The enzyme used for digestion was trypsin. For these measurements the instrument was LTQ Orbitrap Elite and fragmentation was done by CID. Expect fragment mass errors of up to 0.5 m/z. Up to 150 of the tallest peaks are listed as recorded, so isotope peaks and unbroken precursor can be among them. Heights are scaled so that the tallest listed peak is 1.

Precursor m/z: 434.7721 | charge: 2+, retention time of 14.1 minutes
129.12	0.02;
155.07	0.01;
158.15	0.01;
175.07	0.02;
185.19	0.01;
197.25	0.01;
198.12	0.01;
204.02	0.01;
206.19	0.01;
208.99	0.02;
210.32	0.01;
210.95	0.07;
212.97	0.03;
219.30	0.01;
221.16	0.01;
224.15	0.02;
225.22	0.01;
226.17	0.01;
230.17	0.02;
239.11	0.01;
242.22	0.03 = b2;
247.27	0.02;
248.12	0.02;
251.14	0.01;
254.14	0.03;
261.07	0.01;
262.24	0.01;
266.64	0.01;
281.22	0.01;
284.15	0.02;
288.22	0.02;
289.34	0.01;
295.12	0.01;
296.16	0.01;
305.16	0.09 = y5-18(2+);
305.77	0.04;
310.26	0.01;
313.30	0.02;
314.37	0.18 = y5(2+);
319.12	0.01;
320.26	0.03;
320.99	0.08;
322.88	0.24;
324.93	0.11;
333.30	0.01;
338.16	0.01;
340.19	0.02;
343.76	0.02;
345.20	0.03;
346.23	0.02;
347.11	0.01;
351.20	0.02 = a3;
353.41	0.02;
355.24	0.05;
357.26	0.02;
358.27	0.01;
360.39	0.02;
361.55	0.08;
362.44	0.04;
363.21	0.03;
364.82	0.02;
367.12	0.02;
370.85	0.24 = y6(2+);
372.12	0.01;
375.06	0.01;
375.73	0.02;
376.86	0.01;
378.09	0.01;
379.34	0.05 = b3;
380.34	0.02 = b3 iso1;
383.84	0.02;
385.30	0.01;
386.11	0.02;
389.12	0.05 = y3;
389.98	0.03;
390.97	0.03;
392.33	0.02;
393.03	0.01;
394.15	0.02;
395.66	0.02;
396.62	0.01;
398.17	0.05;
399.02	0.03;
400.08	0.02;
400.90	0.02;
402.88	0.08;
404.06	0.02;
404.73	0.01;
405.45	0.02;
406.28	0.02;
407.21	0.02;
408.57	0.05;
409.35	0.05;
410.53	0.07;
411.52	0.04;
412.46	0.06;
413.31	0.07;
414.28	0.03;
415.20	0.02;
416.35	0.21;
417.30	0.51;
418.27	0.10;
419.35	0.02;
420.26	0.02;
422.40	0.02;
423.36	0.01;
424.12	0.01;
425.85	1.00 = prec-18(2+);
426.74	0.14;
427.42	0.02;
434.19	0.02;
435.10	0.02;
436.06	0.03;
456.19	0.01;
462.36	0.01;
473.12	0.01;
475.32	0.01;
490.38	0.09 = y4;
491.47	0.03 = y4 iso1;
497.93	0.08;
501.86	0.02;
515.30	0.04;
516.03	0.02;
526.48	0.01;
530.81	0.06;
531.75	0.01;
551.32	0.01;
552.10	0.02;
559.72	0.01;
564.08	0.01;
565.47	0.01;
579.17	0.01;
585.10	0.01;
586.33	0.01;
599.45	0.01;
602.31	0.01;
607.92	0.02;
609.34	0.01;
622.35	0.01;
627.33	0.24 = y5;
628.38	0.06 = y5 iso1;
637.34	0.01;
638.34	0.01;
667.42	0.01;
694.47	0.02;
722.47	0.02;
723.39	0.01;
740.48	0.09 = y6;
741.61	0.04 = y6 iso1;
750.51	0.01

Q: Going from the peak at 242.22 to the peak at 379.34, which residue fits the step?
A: Observed difference: 137.12. Matching residue: histidine (H). Residue mass: 137.06.

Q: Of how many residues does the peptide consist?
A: 7 residues long.

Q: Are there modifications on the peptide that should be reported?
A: Modifications to report: none.

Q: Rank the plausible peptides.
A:
1) KLHTTLR | very likely, 95%

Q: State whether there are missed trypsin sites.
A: Missed cleavage count: 1; located after K1.